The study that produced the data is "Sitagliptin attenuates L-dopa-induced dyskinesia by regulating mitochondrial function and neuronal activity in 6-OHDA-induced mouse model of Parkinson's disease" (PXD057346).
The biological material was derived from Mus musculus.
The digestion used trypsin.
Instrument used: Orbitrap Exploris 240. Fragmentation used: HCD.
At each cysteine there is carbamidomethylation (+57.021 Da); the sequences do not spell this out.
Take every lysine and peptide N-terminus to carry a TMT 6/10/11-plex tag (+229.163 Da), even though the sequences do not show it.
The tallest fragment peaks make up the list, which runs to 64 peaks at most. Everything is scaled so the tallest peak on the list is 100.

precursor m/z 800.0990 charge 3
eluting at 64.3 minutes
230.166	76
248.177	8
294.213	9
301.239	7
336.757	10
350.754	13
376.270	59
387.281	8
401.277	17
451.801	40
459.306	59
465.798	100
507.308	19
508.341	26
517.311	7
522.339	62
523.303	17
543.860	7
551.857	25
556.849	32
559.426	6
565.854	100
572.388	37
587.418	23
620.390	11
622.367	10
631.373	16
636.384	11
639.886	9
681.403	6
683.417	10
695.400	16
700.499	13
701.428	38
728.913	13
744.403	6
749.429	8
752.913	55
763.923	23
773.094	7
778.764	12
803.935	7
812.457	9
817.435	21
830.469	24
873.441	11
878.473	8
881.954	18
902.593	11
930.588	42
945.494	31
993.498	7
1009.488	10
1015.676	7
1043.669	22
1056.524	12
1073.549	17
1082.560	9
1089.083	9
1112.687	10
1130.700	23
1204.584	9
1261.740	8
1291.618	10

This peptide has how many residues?
The peptide is 14 residues long.

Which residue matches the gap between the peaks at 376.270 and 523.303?
The gap is 147.033, which matches methionine (M) with oxidation, residue mass 147.035.

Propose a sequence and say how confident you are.
* KLTELSMQDEELM[+15.9949]K (confidence 0.99)

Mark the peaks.
376.270 is y1+; 523.303 is y2+; 636.384 is y3+; 1009.488 is y6+; 587.418 is b1+; 294.213 is b1++; 700.499 is b2+; 350.754 is b2++; 401.277 is b3++; 930.588 is b4+; 465.798 is b4++; 1043.669 is b5+; 522.339 is b5++; 1130.700 is b6+; 565.854 is b6++; 1261.740 is b7+; 631.373 is b7++; 695.400 is b8++; 752.913 is b9++; 817.435 is b10++; 881.954 is b11++; 459.306 is y2-CH4SO+; 572.388 is y3-CH4SO+; 701.428 is y4-CH4SO+; 830.469 is y5-CH4SO+; 945.494 is y6-CH4SO+; 1073.549 is y7-CH4SO+; 1204.584 is y8-CH4SO+; 1291.618 is y9-CH4SO+; 1112.687 is b6-H2O+; 556.849 is b6-H2O++; 622.367 is b7-H2O++; 744.403 is b9-NH3++; 873.441 is b11-NH3++; 559.426 is a1+; 902.593 is a4+; 1015.676 is a5+; 778.764 is precursor-CH4SO+++; 230.166 is intact tag

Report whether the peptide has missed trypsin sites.
1 left uncut: after K1.

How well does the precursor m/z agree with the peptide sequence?
The m/z should be 800.1107 in theory, so the error is -14.7 ppm.

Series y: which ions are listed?
y1, y2, y3 and y6.

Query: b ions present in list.
b1, b2, b3, b4, b5, b6, b7, b8, b9, b10 and b11.